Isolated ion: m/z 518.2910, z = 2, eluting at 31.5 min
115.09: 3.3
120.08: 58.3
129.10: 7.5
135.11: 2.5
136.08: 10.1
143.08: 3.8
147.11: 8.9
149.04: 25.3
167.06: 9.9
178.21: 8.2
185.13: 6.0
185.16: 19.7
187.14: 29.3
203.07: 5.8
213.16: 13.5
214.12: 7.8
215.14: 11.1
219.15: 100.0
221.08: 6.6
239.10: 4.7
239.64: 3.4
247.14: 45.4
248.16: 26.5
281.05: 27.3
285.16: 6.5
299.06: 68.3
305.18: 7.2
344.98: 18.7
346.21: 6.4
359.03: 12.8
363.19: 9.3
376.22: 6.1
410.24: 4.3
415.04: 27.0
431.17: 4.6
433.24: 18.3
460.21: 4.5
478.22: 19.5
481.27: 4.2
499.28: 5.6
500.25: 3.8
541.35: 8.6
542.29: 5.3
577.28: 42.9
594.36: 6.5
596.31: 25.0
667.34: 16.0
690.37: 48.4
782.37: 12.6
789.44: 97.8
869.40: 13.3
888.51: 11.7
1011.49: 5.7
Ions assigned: 147.11 y1 +K | 248.16 y2 +T | 363.19 y3 +D | 478.22 y4 +D | 577.28 y5 +V | 690.37 y6 +I | 789.44 y7 +V | 888.51 y8 +V | 247.14 b2 +FV | 346.21 b3 +V | 129.10 y1-18 | 460.21 y4-18 | 219.15 a2 | 185.16 internal VI-28 | 213.16 internal VI | 120.08 imm(F)
Match: FVVIVDDTK
Confidence: 0.99
Mods: none | Elemental formula: C48H78N10O15 | Calculated mass: 1034.5648 Da | Share of listed intensity explained: 54% | Bond coverage: 8 of 8 | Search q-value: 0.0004 | From protein: Uncharacterized protein (I4F81_008456, A0ACC3C727) | Location: 119-127 | Stretches of unproven order: none
Likely co-fragmented peptide: TLIAAAAASDAYGAGTK (3+, m/z 517.94): 215.14 b2 | 305.18 y3 | 376.22 y4 | 433.24 y5 | 596.31 y6 | 667.34 y7 | 782.37 y8 | 869.40 y9

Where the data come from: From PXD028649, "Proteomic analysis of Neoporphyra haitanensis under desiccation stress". Origin (species): Pyropia haitanensis. Sample details: material: thalli; treatment: hydrated (control). enzyme=trypsin. Instrument: Orbitrap Fusion Lumos, HCD.